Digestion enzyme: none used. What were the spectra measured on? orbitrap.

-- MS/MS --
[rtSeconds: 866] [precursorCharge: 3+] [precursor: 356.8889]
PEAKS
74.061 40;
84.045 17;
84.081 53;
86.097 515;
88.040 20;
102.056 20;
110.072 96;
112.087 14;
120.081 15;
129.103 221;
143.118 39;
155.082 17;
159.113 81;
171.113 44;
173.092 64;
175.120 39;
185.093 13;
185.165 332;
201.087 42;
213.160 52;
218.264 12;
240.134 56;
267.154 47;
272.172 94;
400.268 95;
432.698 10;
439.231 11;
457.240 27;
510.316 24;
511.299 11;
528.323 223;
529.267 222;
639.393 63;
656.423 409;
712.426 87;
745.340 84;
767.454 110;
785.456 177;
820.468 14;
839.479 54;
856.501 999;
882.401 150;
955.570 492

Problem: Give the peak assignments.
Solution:
ion	m/z
y1 +R	175.120
y2 +P	272.172
y3 +K	400.268
y4 +Q	528.323
y5 +K	656.423
y6 +E	785.456
y7 +A	856.501
y8 +V	955.570
b2 +LV	213.160
y4-H2O	510.316
y4-NH3	511.299
y5-NH3	639.393
y6-H2O	767.454
y7-NH3	839.479
a2	185.165
int(VA-CO)	143.118
int(VA)	171.113
int(AE-CO)	173.092
int(AE)	201.087
int(AEKQ)	457.240
immonium E-H2O	84.045
immonium K-NH3	84.081
immonium L/I	86.097
immonium E	102.056
immonium R-NH3	112.087

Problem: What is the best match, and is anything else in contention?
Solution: LVAEKQKPR
Probability: 0.99

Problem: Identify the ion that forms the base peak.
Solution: You are looking at y7 at m/z 856.501, which corresponds to the last 7 residues (AEKQKPR), charge 1+.

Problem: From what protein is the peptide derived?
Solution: ER membrane protein complex subunit 8 (EMC8, O43402), residues 30 to 38.

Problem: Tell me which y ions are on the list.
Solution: y1, y2, y3, y4, y5, y6, y7 and y8.

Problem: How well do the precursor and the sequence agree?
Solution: From the calculated m/z, 356.8890, an error of -0.2 ppm follows.